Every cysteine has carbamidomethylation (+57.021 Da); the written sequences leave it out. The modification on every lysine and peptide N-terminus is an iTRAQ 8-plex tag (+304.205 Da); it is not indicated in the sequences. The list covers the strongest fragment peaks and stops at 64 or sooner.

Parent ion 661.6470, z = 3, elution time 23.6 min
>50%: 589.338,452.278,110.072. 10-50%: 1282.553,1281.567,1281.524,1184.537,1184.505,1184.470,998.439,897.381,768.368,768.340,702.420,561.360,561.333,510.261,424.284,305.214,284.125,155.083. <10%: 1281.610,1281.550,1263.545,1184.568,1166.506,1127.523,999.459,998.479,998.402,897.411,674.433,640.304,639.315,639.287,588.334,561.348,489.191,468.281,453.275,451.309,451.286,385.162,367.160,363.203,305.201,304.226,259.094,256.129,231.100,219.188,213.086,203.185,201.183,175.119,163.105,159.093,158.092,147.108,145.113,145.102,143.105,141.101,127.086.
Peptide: FHLPGETEEEFSTR, probability 0.99
Chemical formula: C81[13C]7H131N22[15N]O29
Monoisotopic mass: 1981.9688 Da
Mass error: -25.0 ppm
Order not fixed by the main ion series: G5-E6, S12-T13
Matched peaks:
110.072	imm(H)
127.086	internal PG-CO
155.083	internal PG
158.092	y1-NH3
175.119	y1
259.094	internal EE
284.125	internal PGE
305.214	whole tag
363.203	y3
424.284	a1
452.278	b1
510.261	y4
561.348	a2
589.338	b2
639.315	y5
674.433	a3
702.420	b3
768.340	y6
897.381	y7
998.439	y8
1166.506	y10-H2O
1184.505	y10
1263.545	y11-H2O
1281.567	y11

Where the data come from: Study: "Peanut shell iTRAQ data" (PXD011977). The sample analysed here came from Arachis hypogaea. Sample details: run type: fraction series; material: shell; extract: high-pH reversed-phase peptide fraction; itraq channels: mixed treatment conditions. The sample was digested using trypsin. Source instrument: TripleTOF 5600.